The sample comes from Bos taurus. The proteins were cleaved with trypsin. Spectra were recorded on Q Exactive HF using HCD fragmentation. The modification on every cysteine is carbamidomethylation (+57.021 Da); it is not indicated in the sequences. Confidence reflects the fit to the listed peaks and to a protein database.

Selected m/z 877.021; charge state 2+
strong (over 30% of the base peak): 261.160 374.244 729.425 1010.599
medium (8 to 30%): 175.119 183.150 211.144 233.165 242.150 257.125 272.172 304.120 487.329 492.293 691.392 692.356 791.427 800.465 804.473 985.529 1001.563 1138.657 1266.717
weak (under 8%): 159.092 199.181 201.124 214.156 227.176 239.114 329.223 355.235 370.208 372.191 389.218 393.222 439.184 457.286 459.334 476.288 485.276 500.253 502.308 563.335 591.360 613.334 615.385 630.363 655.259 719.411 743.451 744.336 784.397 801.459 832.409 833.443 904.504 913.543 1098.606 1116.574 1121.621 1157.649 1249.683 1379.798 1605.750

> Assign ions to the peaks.
175.119 -> y1 +R, 729.425 -> y7, 800.465 -> y8 +A, 913.543 -> y9 +L, 1010.599 -> y10 +P, 1138.657 -> y11 +Q, 1266.717 -> y12 +Q, 1379.798 -> y13 +L, 261.160 -> b2 +LF, 374.244 -> b3 +L, 487.329 -> b4 +L, 615.385 -> b5 +Q, 743.451 -> b6 +Q, 1121.621 -> y11-NH3, 1249.683 -> y12-NH3, 233.165 -> a2, 459.334 -> a4, 183.150 -> int. PL-CO, 201.124 -> int. LS, 211.144 -> int. PL, 214.156 -> int. LQ-CO, 242.150 -> int. LQ, 257.125 -> int. QQ, 370.208 -> int. LQQ

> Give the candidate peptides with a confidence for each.
* LFLLQQPLAPSGLSLR: 99%
Probable second peptide in the scan: LIQHAQIPPEDSEIITNMAHLGVPIVTDSTLR, charge 4, m/z 877.97; its peaks: 227.176 -> b2, 355.235 -> b3, 492.293 -> b4, 691.392 -> b6, 692.356 -> y6, 791.427 -> y7, 804.473 -> b7, 904.504 -> y8, 1001.563 -> y9, 1157.649 -> y11